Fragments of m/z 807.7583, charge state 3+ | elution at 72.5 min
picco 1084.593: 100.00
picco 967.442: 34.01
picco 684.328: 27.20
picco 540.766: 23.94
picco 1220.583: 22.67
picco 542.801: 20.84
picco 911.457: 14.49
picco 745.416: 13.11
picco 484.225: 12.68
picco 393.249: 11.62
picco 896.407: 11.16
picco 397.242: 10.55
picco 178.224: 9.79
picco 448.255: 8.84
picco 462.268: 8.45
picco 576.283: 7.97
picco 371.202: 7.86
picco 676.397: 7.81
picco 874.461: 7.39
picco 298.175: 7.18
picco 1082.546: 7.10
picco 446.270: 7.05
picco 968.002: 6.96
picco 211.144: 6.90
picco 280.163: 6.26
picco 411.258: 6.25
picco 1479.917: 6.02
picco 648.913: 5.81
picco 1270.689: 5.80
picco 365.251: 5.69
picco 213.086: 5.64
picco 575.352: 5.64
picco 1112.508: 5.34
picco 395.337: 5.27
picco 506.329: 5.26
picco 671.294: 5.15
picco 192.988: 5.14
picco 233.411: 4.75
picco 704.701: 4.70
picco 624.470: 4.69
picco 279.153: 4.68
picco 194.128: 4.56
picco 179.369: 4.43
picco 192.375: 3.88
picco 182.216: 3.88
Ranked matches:
  RVDPTDPDALASVPLEALDALSR | 0.90
Mods: none; Calculated mass: 2420.2547 Da; Error: -0.7 ppm; Share of listed intensity explained: 64%; Backbone bonds with an ion: 10 of 22; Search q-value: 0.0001; From protein: Conserved transmembrane protein (MSMEI_4373, I7G5A6); Location: 202-224; Species: Mycolicibacterium smegmatis; Observed mass: 2420.253 Da
Peak labels: {"211.144": "int(PL)", "213.086": "int(DP)", "371.202": "b3", "397.242": "int(SVPL)", "446.270": "y4", "484.225": "b9(2+)", "540.766": "b10(2+)", "542.801": "y10(2+)", "576.283": "b11(2+)", "684.328": "b6", "745.416": "y7", "874.461": "y8", "896.407": "b8", "967.442": "b9", "1084.593": "y10", "1220.583": "b12-18", "1270.689": "y12"}

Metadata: The sample under study is from Mycolicibacterium smegmatis. Experimental condition: material: cells; genotype: ApeB-FLAG; treatment: anhydrotetracycline induction; dose: 10 ng/mL anhydrotetracycline; time: stationary phase (24 h); medium: Middlebrook 7H9 with 0.2% glycerol and 0.05% Tween 80; extract: anti-FLAG immunoprecipitation eluate. Proteolytic enzyme: trypsin. MS2 spectra: HCD, acquired on Orbitrap Fusion Lumos.